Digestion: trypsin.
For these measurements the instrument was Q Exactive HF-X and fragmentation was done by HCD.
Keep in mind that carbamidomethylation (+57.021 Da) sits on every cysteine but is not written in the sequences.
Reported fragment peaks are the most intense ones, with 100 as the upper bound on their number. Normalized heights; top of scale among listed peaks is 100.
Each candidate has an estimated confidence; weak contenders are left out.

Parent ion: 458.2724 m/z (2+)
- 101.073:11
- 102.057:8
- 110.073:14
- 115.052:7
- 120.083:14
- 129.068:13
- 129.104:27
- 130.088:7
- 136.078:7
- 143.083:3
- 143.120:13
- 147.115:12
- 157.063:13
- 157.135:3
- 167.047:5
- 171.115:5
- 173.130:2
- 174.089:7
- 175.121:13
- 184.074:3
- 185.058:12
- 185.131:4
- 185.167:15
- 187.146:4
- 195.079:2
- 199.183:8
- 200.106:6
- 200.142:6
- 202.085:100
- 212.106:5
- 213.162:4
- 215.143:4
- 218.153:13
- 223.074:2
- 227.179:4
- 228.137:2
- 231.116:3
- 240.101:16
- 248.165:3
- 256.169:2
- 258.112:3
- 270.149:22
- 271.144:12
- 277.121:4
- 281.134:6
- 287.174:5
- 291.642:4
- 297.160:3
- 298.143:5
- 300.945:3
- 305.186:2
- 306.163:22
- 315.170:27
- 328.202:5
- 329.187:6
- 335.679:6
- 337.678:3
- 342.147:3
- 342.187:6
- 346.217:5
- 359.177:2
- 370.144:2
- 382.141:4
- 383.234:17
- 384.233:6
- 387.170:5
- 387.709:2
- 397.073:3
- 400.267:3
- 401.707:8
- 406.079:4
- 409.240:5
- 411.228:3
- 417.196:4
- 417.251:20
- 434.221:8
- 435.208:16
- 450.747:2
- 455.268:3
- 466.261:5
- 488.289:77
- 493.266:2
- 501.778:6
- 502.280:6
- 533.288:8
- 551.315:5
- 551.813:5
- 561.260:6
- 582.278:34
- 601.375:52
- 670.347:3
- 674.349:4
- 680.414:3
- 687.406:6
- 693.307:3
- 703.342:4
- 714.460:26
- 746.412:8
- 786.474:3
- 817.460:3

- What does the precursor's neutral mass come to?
  914.530 Da, calculated as (m/z − 1.00728) × 2.

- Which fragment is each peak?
  147.115 [y_1], 218.153 [y_2], 346.217 [y_3], 417.251 [y_4], 488.289 [y_5], 601.375 [y_6], 714.460 [y_7], 202.085 [b_2], 315.170 [b_3], 129.104 [y_1-H2O], 130.088 [y_1-NH3], 200.142 [y_2-H2O], 328.202 [y_3-H2O], 329.187 [y_3-NH3], 184.074 [b_2-H2O], 185.058 [b_2-NH3], 297.160 [b_3-H2O], 298.143 [b_3-NH3], 411.228 [b_4-NH3], 174.089 [a_2], 287.174 [a_3], 143.083 [int. AA], 157.135 [int. LA-CO], 185.131 [int. LA], 199.183 [int. LL-CO], 200.106 [int. AQ], 227.179 [int. LL], 228.137 [int. NL], 256.169 [int. LAA], 271.144 [int. AAQ], 101.073 [imm. Q]

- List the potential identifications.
  SNLLAAQAK (very strong, 99%)

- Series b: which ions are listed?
  b2 and b3.

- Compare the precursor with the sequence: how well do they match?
  The calculated m/z is 458.2665, so the error is +12.8 ppm.

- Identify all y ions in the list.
  y1, y2, y3, y4, y5, y6 and y7.

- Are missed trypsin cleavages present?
  It has none.